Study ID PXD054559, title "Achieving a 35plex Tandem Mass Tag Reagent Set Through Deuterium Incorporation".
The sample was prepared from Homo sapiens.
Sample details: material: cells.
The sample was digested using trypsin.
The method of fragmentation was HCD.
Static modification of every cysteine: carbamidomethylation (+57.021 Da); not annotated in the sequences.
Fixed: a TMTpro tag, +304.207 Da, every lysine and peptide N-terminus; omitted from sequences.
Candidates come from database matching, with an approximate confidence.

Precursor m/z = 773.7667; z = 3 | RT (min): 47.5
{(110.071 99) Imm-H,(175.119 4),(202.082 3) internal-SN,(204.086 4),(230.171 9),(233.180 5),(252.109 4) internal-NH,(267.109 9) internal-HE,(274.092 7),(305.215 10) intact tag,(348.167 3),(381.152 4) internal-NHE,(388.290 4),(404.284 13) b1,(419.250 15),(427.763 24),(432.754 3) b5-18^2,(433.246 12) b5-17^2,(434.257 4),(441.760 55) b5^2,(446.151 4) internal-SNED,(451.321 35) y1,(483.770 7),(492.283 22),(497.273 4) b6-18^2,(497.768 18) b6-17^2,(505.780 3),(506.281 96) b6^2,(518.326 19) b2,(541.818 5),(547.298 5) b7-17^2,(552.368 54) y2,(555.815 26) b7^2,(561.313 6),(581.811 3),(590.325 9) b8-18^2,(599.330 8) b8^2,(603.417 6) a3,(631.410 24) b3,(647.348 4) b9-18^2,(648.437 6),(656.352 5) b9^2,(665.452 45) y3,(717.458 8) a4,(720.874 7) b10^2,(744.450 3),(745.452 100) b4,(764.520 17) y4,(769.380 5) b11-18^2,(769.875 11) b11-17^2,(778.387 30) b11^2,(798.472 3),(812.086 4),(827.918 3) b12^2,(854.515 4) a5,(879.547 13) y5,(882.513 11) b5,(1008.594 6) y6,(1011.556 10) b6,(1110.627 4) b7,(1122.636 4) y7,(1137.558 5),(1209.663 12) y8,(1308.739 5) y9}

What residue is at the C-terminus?
K (lysine).

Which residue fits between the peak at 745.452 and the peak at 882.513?
A gap of 137.061 fits histidine (H), residue mass 137.059.

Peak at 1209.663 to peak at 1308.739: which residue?
The difference is 99.076, which corresponds to valine (V), residue mass 99.068.

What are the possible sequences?
VNLNHEVSNEDVLTK
Probability: 99%

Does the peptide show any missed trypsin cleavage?
None present.

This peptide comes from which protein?
FAST kinase domain-containing protein 2, mitochondrial (FASTKD2, Q9NYY8), residues 133 to 147.

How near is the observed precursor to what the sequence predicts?
Calc. m/z 773.7648, error +2.4 ppm.

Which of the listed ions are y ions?
y1, y2, y3, y4, y5, y6, y7, y8 and y9.